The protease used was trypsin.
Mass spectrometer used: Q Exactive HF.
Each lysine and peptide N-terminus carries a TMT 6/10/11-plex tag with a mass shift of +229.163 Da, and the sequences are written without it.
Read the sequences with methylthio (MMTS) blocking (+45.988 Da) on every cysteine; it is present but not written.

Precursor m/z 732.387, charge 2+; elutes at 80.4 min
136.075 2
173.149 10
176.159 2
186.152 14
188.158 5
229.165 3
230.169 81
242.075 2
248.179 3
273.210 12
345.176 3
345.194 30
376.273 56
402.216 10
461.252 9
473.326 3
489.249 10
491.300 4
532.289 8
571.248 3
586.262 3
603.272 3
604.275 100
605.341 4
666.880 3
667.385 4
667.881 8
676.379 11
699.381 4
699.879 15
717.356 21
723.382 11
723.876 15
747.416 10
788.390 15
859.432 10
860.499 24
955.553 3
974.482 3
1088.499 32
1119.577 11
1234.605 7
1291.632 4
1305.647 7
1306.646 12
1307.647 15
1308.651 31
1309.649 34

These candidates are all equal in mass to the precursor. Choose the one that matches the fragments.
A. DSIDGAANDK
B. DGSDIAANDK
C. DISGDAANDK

DGSDIAANDK, choice B. Matches (b and y ions) = 11 for A, 15 for B and 11 for C.

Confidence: 0.99
Peaks accounted for:
230.17  cleaved tag
345.19  b1
376.27  y1
402.22  b2
461.25  a3
489.25  b3
491.30  y2
586.26  b4-H2O
604.28  b4
605.34  y3
676.38  y4
717.36  b5
723.38  parent-H2O++
723.88  parent-NH3++
747.42  y5
788.39  b6
859.43  b7
860.50  y6
1088.50  b9
1119.58  y9